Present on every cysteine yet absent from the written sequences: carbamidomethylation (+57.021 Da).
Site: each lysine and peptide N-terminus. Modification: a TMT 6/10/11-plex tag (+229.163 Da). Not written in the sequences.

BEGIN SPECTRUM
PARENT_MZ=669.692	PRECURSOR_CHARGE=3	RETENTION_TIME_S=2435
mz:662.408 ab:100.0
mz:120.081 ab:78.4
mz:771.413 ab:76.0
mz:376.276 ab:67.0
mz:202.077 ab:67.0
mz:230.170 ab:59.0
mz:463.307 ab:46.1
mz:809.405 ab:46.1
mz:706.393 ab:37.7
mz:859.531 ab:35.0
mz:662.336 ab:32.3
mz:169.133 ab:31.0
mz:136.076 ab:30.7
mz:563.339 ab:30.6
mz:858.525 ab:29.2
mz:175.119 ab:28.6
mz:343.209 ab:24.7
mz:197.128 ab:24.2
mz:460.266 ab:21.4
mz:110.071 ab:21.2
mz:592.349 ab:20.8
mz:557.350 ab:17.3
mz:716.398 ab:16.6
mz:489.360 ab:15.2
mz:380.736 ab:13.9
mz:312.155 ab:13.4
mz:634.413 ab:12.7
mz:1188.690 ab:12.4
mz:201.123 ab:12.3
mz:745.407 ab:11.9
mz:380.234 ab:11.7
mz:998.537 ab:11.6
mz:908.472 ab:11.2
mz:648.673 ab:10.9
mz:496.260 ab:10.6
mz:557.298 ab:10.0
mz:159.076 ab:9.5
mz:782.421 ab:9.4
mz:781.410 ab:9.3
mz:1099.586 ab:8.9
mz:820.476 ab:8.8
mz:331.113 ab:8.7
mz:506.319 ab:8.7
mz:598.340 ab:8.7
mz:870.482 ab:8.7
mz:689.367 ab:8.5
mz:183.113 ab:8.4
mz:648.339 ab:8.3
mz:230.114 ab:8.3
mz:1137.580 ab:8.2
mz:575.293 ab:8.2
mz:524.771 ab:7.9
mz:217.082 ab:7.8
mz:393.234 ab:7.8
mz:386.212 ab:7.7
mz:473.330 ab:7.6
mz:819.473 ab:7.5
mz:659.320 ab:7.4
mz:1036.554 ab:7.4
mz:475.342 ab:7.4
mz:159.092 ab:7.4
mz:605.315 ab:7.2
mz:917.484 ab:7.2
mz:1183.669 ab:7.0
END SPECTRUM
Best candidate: M[Oxidation]EVGFVTGAVPVDWVR
Confidence: 99%
PTMs: oxidation on M1
Calculated mass: 2006.0498 Da
Matched intensity: 36%
Cleavages seen: 10 of 15
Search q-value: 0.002
Measured neutral mass: 2006.054 Da
Matched peaks: 175.12: y1 | 460.27: y3 | 575.29: y4 | 771.41: y6 | 386.21: y6(2+) | 870.48: y7 | 998.54: y9 | 1099.59: y10 | 605.32: b3 | 662.34: b4 | 809.41: b5 | 908.47: b6 | 1137.58: b9 | 598.34: b4-CH4SO | 745.41: b5-CH4SO | 781.41: a5 | 230.11: TGA internal | 312.16: PVD internal | 120.08: imm. F | 159.09: imm. W | 230.17: tag ion

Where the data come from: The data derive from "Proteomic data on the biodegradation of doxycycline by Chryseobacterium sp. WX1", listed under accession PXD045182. The biological material was derived from Chryseobacterium sp. P567. Conditions of this sample: strain: WX1; material: cells; time: 24 h; medium: doxycycline degradation medium. Digest: trypsin. Precursors were fragmented using HCD; instrument: Orbitrap Exploris 480.